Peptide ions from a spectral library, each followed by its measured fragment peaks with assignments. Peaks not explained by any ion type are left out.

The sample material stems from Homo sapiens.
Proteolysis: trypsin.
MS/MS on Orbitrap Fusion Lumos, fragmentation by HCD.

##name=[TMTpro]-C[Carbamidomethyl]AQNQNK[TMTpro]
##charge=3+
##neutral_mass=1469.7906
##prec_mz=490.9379
No.	mass/charge	norm. int.	assignment
1	200.103	0.04	int(AQ)
2	243.109	0.06	int(QN)
3	305.215	0.35	intact tag
4	437.251	0.09	a1
5	451.321	0.42	y1
6	465.246	1.00	b1
7	508.288	0.14	a2
8	536.283	0.65	b2
9	548.337	0.08	y2-NH3
10	565.364	0.44	y2
11	636.347	0.10	a3
12	664.342	0.38	b3
13	676.397	0.11	y3-NH3
14	693.423	0.06	y3
15	750.390	0.03	a4
16	761.358	0.02	b4-NH3
17	778.385	0.11	b4
18	790.439	0.04	y4-NH3
19	807.466	0.04	y4
ID confidence: very strong, 99%

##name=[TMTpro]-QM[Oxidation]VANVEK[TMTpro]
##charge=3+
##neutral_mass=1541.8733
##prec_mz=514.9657
No.	mass/charge	norm. int.	assignment
1	186.087	0.08	int(AN)
2	186.124	0.14	int(NV-CO)
3	201.123	0.02	int(VE-CO)
4	214.118	0.04	int(NV)
5	229.118	0.02	int(VE)
6	281.680	0.04	y2-H2O 2+
7	285.156	0.04	int(VAN)
8	305.214	0.09	intact tag
9	405.279	0.02	a1
10	433.273	0.91	b1
11	451.321	0.65	y1
12	562.352	0.17	y2-H2O
13	580.309	1.00	b2
14	580.363	0.90	y2
15	615.379	0.09	b3-CH4SO
16	651.382	0.08	a3
17	679.377	0.36	b3
18	679.431	0.21	y3
19	686.416	0.10	b4-CH4SO
20	750.414	0.17	b4
21	776.448	0.08	y4-NH3
22	793.474	0.29	y4
23	800.458	0.12	b5-CH4SO
24	847.484	0.06	y5-NH3
25	864.456	0.24	b5
26	864.512	0.06	y5
ID confidence: very strong, 99%

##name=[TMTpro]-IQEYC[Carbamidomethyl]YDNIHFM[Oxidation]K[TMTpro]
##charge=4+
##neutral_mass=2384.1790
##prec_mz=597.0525
No.	mass/charge	norm. int.	assignment
1	110.071	0.08	imm H
2	136.076	1.00	imm Y
3	279.097	0.03	int(YD)
4	285.134	0.04	int(HF)
5	296.106	0.09	int(YC[Carbamidomethyl]-CO)
6	305.214	0.11	intact tag
7	324.101	0.05	int(YC[Carbamidomethyl])
8	390.304	0.13	a1
9	393.140	0.06	int(YDN)
10	409.746	0.08	y4-CH4SO 2+
11	418.299	0.69	b1
12	439.128	0.03	int(C[Carbamidomethyl]YD)
13	441.745	0.21	y4 2+
14	451.320	0.14	y1
15	480.220	0.04	int(DNIH)
16	498.287	0.04	y5 2+
17	534.357	0.21	y2-CH4SO
18	546.357	0.45	b2
19	553.171	0.06	int(C[Carbamidomethyl]YDN)
20	555.309	0.07	y6 2+
21	580.823	0.05	y7-CH4SO 2+
22	612.822	0.15	y7 2+
23	647.405	0.13	a3
24	658.373	0.07	b3-NH3
25	662.355	0.09	y8-CH4SO 2+
26	675.400	0.86	b3
27	681.426	0.22	y3-CH4SO
28	694.354	0.20	y8 2+
29	742.370	0.10	y9-CH4SO 2+
30	742.871	0.11	y9-CH4SO 2+ M+1
31	745.424	0.17	y3
32	765.860	0.03	y9-NH3 2+
33	766.357	0.04	y9-NH3 2+ M+1
34	774.369	0.15	y9 2+
35	810.469	0.04	a4
36	818.485	0.16	y4-CH4SO
37	838.463	0.19	b4
38	882.483	0.11	y4
ID confidence: very strong, 99%

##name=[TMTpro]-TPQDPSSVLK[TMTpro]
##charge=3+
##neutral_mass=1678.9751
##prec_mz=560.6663
No.	mass/charge	norm. int.	assignment
1	157.097	0.06	int(PS-CO)
2	159.113	0.05	int(SV-CO)
3	167.081	0.06	int(PS-H2O)
4	185.092	0.09	int(PS)
5	187.108	0.02	int(SV)
6	226.118	0.05	int(PQ)
7	254.113	0.13	int(PSS-H2O)
8	272.124	0.03	int(PSS)
9	282.706	0.03	y2 2+
10	305.214	0.06	intact tag
11	341.145	0.19	int(PQD)
12	371.192	0.02	int(PSSV)
13	378.267	0.03	a1
14	406.262	0.62	b1
15	451.320	0.71	y1
16	467.798	0.03	y6 2+
17	564.404	0.86	y2
18	603.379	0.03	a3
19	631.373	0.26	b3
20	663.472	0.14	y3
21	728.389	0.03	b4-H2O
22	729.374	0.05	b4-NH3
23	746.400	1.00	b4
24	750.504	0.13	y4
25	837.536	0.08	y5
26	930.484	0.03	b6
27	934.588	0.04	y6
28	999.505	0.19	b7-H2O
29	1017.516	0.03	b7
ID confidence: very strong, 99%

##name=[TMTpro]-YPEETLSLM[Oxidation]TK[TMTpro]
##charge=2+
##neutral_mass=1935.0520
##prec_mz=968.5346
No.	mass/charge	norm. int.	assignment
1	305.214	0.25	intact tag
2	440.283	0.38	a1
3	451.320	0.23	y1
4	468.278	1.00	b1
5	552.368	0.13	y2
6	635.405	0.18	y3-CH4SO
7	694.374	0.08	b3
8	699.404	0.10	y3
9	823.416	0.11	b4
10	835.522	0.16	y5-CH4SO
11	899.520	0.13	y5
12	924.464	0.13	b5
13	936.534	0.98	p-CH4SO 2+
14	1037.547	0.13	b6
15	1049.655	0.09	y7-CH4SO
16	1124.580	0.12	b7
17	1219.652	0.10	b8-H2O
18	1404.792	0.51	y10-CH4SO
19	1468.790	0.31	y10
ID confidence: very strong, 99%